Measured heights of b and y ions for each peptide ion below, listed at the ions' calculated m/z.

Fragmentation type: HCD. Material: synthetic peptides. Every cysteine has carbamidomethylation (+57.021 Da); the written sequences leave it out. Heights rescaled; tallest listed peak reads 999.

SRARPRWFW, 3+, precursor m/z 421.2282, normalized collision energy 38
(362.720 999) "b6^2"
(205.097 961) "y1"
(236.143 587) "b4^2"
(791.399 510) "y5"
(509.772 492) "y7^2"
(244.140 443) "b2"
(529.294 415) "b8^2"
(352.166 244) "y2"
(315.178 214) "b3"
(568.331 210) "b5"
(471.279 139) "b4"
(455.760 136) "b7^2"
(694.346 74) "y4"

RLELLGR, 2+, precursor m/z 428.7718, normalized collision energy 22
(399.235 999) "b3"
(175.119 535) "y1"
(682.425 512) "b6"
(700.435 492) "y6"
(625.403 469) "b5"
(458.309 447) "y4"
(587.351 131) "y5"
(270.192 96) "b2"
(232.140 69) "y2"

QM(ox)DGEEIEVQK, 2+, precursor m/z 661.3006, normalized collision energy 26
(597.271 999) "y10^2"
(1046.500 718) "y9"
(503.282 639) "y4"
(931.473 536) "y8"
(745.409 484) "y6"
(275.171 419) "y2"
(147.113 345) "y1"
(374.240 344) "y3"
(276.101 280) "b2"
(616.366 271) "y5"
(391.128 235) "b3"
(874.452 207) "y7"
(819.319 167) "b7"
(577.192 153) "b5"
(706.235 131) "b6"
(948.362 96) "b8"
(448.150 87) "b4"
(1193.535 79) "y10"
(1175.489 72) "b10"
(373.208 70) "y6^2"